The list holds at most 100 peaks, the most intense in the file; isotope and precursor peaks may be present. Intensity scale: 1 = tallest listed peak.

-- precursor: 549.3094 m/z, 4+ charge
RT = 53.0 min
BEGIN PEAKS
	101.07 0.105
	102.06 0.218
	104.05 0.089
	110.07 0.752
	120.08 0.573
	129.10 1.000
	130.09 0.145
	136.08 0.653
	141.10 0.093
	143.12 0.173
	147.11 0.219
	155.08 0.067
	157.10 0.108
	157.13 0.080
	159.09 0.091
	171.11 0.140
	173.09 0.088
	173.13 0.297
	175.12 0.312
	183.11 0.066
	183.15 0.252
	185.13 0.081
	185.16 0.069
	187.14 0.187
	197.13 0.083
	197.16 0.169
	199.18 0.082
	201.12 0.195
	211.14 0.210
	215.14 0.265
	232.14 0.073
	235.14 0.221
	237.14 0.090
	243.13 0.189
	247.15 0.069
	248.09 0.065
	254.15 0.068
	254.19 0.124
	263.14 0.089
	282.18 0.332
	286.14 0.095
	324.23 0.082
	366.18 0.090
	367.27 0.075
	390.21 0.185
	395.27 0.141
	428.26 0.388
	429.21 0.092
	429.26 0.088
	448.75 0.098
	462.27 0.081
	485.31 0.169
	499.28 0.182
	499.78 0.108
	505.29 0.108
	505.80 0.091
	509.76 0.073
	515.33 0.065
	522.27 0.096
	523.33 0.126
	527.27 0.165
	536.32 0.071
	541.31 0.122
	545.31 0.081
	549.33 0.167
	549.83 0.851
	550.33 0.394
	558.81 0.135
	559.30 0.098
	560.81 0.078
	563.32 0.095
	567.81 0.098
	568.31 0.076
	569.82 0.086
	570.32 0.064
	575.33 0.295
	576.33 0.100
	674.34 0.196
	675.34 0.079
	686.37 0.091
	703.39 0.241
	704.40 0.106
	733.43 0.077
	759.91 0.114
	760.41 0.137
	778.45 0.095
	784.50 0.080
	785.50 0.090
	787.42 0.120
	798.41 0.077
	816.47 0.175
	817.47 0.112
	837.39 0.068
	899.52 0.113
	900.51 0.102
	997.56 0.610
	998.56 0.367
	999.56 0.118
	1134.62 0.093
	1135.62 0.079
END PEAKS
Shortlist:
  KYVATLGVEVHPLIFHTNR, probability 0.99
Mods: none; Elemental formula: C102H160N28O26; Mass error: +1.2 ppm; Explained intensity: 37%; Cleavages seen: 12 of 18; Protein match: GTP-binding nuclear protein Ran (Ran, Q9VZ23); Residues: 38-56
Fragment annotation: immonium E at 102.06; immonium H at 110.07; immonium F at 120.08; immonium Y at 136.08; y1 at 175.12; internal-GVE at 286.14; internal-PLI at 324.23; internal-EVH at 366.18; y3 at 390.21; b4 at 462.27; y8++ at 499.28; y8++ M+1 at 499.78; y4 at 527.27; b5-H2O at 545.31; y9-H2O++ at 558.81; y9-H2O++ M+1 at 559.30; b5 at 563.32; y9++ at 567.81; y9++ M+1 at 568.31; y5 at 674.34; y5 M+1 at 675.34; b7 at 733.43; y13++ at 759.91; y13++ M+1 at 760.41; y6 at 787.42; y14++ at 816.47; y7 at 900.51; y8 at 997.56; y8 M+1 at 998.56; y8 M+2 at 999.56; y9 at 1134.62; y9 M+1 at 1135.62

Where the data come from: The sample under study is from Drosophila melanogaster. Conditions of this sample: strain: w1118; material: ovary; genotype: wild type (control); time: 3-5 days old; treatment: Nxf3 immunoprecipitation; extract: anti-Nxf3 immunoprecipitate, on-bead trypsin digest. Digestion enzyme: trypsin. Measured on Q Exactive HF (HCD).